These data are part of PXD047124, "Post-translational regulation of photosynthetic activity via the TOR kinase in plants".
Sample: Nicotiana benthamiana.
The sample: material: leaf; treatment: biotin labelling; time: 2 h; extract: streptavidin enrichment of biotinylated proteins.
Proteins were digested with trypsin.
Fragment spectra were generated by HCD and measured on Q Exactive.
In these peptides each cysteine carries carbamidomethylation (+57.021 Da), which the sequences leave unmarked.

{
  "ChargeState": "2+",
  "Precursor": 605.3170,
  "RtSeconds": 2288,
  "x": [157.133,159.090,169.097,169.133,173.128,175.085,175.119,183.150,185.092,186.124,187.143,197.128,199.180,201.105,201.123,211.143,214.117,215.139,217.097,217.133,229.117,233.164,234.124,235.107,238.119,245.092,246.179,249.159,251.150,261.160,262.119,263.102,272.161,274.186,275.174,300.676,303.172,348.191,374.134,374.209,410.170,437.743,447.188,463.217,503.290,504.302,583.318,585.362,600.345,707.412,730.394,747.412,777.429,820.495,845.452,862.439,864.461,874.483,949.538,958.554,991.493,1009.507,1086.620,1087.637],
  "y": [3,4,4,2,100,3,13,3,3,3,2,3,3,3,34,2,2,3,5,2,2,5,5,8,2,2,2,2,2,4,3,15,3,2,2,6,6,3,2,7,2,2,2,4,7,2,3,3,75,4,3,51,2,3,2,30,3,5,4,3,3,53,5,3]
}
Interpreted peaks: {"175.119": "y(1) +R", "274.186": "y(2) +V", "504.302": "y(4) +MV", "747.412": "y(6) +DK", "374.209": "y(6)^2", "862.439": "y(7) +D", "1009.507": "y(8) +F", "201.123": "b(2) +VT", "348.191": "b(3) +F", "463.217": "b(4) +D", "730.394": "y(6)-NH3", "991.493": "y(8)-H2O", "173.128": "a(2)", "235.107": "internal FD-CO", "263.102": "internal FD"}
Sequences that fit:
1. VTFDDKMVVR [0.99]
Modified residues: none; Theoretical neutral mass: 1208.6223 Da; Backbone bonds with an ion: 6 of 9